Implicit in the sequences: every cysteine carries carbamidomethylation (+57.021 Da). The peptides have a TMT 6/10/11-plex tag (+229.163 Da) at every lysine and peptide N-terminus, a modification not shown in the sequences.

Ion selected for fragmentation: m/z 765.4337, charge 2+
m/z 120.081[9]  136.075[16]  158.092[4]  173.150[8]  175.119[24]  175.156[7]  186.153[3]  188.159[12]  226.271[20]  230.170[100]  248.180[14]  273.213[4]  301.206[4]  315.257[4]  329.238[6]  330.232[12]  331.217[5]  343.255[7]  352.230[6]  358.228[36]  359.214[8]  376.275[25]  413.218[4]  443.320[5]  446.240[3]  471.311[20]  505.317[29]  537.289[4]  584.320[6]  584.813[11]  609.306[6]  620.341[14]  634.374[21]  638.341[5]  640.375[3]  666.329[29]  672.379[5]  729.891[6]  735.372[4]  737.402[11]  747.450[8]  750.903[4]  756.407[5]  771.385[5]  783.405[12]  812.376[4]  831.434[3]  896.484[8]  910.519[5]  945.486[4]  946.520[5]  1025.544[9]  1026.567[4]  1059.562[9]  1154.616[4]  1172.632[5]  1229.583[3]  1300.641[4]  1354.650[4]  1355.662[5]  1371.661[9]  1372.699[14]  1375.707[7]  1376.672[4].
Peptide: QIYIYN[Deamidated]EK, high, 99%
Modifications: deamidation on N6; Elemental formula: C66[13C]8H114N12[15N]2O20; Monoisotopic mass: 1528.8543 Da; Matched intensity: 50%; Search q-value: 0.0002; Protein: Nuclear pore complex protein Nup93 (NUP93, Q8N1F7); Protein positions: 188-195; Taxon: Homo sapiens; Precursor neutral mass: 1528.853 Da; Residues the ladder does not order: none
Marked peaks:
m/z 120.081[9][unassigned]  136.075[16][Y immonium]  158.092[4][unassigned]  173.150[8][unassigned]  175.119[24][unassigned]  175.156[7][unassigned]  186.153[3][unassigned]  188.159[12][unassigned]  226.271[20][unassigned]  230.170[100][cleaved tag]  248.180[14][unassigned]  273.213[4][unassigned]  301.206[4][unassigned]  315.257[4][unassigned]  329.238[6][unassigned]  330.232[12][a1]  331.217[5][unassigned]  343.255[7][unassigned]  352.230[6][unassigned]  358.228[36][b1]  359.214[8][unassigned]  376.275[25][y1]  413.218[4][unassigned]  443.320[5][a2]  446.240[3][unassigned]  471.311[20][b2]  505.317[29][y2]  537.289[4][unassigned]  584.320[6][unassigned]  584.813[11][unassigned]  609.306[6][unassigned]  620.341[14][y3]  634.374[21][b3]  638.341[5][unassigned]  640.375[3][unassigned]  666.329[29][unassigned]  672.379[5][unassigned]  729.891[6][unassigned]  735.372[4][unassigned]  737.402[11][unassigned]  747.450[8][b4]  750.903[4][unassigned]  756.407[5][unassigned]  771.385[5][unassigned]  783.405[12][y4]  812.376[4][unassigned]  831.434[3][unassigned]  896.484[8][y5]  910.519[5][b5]  945.486[4][unassigned]  946.520[5][unassigned]  1025.544[9][b6]  1026.567[4][unassigned]  1059.562[9][y6]  1154.616[4][unassigned]  1172.632[5][y7]  1229.583[3][unassigned]  1300.641[4][unassigned]  1354.650[4][unassigned]  1355.662[5][unassigned]  1371.661[9][unassigned]  1372.699[14][unassigned]  1375.707[7][unassigned]  1376.672[4][unassigned].

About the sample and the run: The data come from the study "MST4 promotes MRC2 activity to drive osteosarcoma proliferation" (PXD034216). The sample originates from Homo sapiens. The sample: strain: SaOS-2; material: osteosarcoma cells; tmt mix: MST4 overexpression and empty vector control, three replicates each. Peptides were produced with trypsin as the protease. MS instrument: Orbitrap Fusion | fragmentation: HCD.